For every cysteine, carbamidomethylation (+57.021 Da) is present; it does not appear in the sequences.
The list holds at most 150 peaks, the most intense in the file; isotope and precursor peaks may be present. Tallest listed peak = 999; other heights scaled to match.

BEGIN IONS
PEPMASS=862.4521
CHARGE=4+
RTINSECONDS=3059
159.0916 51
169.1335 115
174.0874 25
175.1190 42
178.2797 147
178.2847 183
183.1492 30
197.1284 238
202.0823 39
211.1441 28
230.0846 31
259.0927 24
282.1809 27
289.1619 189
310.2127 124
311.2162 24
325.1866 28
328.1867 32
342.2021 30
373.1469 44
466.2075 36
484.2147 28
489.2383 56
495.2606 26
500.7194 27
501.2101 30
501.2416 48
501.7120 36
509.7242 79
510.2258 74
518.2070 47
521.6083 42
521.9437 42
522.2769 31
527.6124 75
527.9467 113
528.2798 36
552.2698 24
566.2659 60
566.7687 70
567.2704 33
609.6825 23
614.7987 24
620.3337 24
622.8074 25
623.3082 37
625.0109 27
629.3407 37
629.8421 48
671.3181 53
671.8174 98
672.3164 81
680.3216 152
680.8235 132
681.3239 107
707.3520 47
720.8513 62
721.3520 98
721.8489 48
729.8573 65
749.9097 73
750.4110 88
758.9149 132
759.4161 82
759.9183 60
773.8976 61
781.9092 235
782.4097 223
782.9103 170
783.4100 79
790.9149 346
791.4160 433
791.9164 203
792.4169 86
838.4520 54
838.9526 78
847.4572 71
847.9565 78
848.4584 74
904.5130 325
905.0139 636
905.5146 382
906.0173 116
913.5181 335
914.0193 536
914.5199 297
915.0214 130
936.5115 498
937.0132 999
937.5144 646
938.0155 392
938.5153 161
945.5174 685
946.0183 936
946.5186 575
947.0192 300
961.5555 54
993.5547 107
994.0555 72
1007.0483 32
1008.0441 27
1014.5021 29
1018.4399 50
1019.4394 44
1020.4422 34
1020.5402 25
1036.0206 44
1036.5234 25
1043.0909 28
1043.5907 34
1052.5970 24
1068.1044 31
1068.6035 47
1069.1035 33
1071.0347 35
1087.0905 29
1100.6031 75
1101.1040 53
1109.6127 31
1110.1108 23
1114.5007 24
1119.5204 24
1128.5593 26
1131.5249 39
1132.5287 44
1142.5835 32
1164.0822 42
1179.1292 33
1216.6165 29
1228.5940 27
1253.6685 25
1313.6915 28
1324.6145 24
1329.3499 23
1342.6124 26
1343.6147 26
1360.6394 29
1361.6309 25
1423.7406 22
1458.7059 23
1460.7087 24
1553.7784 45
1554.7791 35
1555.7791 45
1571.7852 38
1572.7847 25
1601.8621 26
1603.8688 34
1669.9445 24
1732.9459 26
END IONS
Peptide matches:
- NSGNKPSWM(+15.99)ILDVLPIIPPEIRPM(+15.99)AQLDGGR (0.90)
Modifications: oxidation on M9 and oxidation on M24; Formula: C152H248N42O45S2; Precursor error: -1.7 ppm; Explained intensity: 13%; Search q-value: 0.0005; Observed mass: 3445.779 Da; Order not shown by the fragments: N1-S2, G3-N4, P6-M9, P15-D28
Peak labels:
imm. W: 159.09
a_2: 174.09
y_1: 175.12
b_2: 202.08
y_3: 289.16
b_4: 373.15
b_5-17: 484.21
b_9-18^2: 500.72
b_9-17^2: 501.21
b_5: 501.24
b_9-17^2+i: 501.71
b_9^2: 509.72
b_9^2+i: 510.23
b_10^2: 566.27
b_10^2+i: 566.77
b_10^2+2i: 567.27
b_11^2: 622.81
b_11^2+i: 623.31
b_12-18^2: 671.32
b_12^2: 680.32
b_12^2+i: 680.82
b_12^2+2i: 681.32
b_13-18^2: 720.85
b_13-18^2+i: 721.35
b_13-18^2+2i: 721.85
b_13^2: 729.86
b_9: 1018.44
b_9+i: 1019.44
b_9+2i: 1020.44
b_10-17: 1114.50
b_10: 1131.52
b_10+i: 1132.53
b_12-17: 1342.61
b_12-17+i: 1343.61
b_13: 1458.71
b_14-18: 1553.78
b_14-18+i: 1554.78
b_14-18+2i: 1555.78
b_14: 1571.79
b_14+i: 1572.78

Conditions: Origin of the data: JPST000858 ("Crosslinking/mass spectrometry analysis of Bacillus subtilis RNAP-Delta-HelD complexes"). Conditions of this sample: organism: Bacillus subtilis; material: purified RNA polymerase complex; genotype: RNAP from helD and rpoE (delta) deletion strain; treatment: none (RNAP alone); extract: SEC-enriched crosslinked peptides; fraction: SEC fraction 5. Proteins were digested with trypsin. Instrument of acquisition: Orbitrap Fusion Lumos.